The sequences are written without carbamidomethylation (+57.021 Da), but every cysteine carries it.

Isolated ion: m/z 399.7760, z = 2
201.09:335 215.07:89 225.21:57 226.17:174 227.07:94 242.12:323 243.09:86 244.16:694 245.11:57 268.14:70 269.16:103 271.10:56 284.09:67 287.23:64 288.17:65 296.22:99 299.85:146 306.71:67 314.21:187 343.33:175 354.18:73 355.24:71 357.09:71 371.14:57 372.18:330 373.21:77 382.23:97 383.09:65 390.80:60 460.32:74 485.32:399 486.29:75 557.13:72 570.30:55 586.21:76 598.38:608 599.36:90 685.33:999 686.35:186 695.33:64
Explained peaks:
* 685.33 = y6
* 244.16 = y2
* 598.38 = y5
* 485.32 = y4
* 201.09 = b2
* 372.18 = y3
* 314.21 = b3
* 686.35 = y6 iso1
* 343.33 = y6 2+
* 226.17 = y2-H2O
* 299.85 = y5 2+
* 296.22 = b3-H2O
* 599.36 = y5 iso1
* 373.21 = y3 iso1
* 486.29 = y4 iso1
* 354.18 = y3-H2O
* 390.80 = precursor-H2O 2+
Top candidate: LSLLKPK (near certain)
Modifications: none
Molecular formula: C38H71N9O9
Precursor mass error: -0.0 ppm
Bond coverage: 5 of 6
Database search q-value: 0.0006
Taxon: Bacillus subtilis
Measured neutral mass: 797.537 Da
Order taken from the database: P6-K7

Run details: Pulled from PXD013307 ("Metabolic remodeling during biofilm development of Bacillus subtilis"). Sample: Bacillus subtilis subsp. subtilis NCIB 3610 = ATCC 6051 = DSM 10. Enzyme: trypsin. Ion dissociation was performed by HCD. MS2 resolution: low (0.5 m/z tolerance).